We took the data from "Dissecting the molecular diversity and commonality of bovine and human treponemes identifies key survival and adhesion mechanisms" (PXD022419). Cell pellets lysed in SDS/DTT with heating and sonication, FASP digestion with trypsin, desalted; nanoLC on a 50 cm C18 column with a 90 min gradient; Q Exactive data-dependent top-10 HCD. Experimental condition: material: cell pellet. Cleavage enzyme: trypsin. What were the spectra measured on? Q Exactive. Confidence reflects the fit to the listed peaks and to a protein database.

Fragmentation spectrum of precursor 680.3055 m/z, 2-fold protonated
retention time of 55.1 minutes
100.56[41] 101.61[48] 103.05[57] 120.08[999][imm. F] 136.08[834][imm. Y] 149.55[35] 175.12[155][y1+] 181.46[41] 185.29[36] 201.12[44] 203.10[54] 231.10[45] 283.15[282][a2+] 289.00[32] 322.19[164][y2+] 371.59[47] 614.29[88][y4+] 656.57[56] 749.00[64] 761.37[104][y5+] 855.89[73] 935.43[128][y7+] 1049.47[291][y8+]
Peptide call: FYNSSFYEFR (confidence 99%)
Molecular formula: C66H82N14O18
Calculated monoisotopic mass: 1358.5932 Da
Mass error: +2.4 ppm
Bond coverage: 6 of 9
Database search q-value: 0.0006
Order taken from the database: F1-Y2, Y7-E8